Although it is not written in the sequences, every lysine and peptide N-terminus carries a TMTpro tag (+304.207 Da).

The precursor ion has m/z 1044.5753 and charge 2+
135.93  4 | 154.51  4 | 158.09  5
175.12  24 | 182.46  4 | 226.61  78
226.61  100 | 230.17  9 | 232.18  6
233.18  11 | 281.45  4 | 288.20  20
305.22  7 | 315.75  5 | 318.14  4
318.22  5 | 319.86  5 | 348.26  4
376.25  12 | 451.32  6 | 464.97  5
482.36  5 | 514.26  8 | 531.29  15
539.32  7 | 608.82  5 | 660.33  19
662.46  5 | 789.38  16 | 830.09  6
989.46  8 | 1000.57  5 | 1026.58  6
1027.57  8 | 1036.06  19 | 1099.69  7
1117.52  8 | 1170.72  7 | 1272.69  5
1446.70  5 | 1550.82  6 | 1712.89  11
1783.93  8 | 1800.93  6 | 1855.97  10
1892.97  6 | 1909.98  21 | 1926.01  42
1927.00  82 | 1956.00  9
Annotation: {"y1-NH3": 158.09, "y1": 175.12, "y2": 288.20, "cleaved tag": 305.22, "a1": 348.26, "b1": 376.25, "y4-NH3": 514.26, "y4": 531.29, "b2": 539.32, "y5": 660.33, "y6": 789.38, "y8": 989.46, "parent-NH3²⁺": 1036.06, "b4": 1099.69, "y9": 1117.52, "b5": 1170.72, "y11": 1712.89, "b10": 1800.93}
Possible identities: {"AYKQAEEENELR": 0.99}
PTMs: only the fixed ones | Elemental formula: C78[13C]14H148N20[15N]4O30 | Monoisotopic mass: 2087.1144 Da | Mass error: +10.3 ppm | Cleavages seen: 10 of 11 | Protein match: Formin-like protein 2 (Fmnl2, A2APV2) | Neutral mass: 2087.136 Da

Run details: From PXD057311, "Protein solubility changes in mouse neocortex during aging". Sampled organism(s): Mus musculus. Neocortex tissue fractions run on short gels, in-gel trypsin digestion, TMT 18-plex labelling, pooling, basic pH reverse phase fractionation, nano C18 LC-MS/MS (90 min gradient) in data-dependent HCD mode on an Orbitrap. Experimental condition: run type: fraction series; material: neocortex; fraction: basic pH fraction 64. Proteins were subjected to digestion with trypsin. How were the spectra acquired? On Orbitrap Exploris 480, using HCD.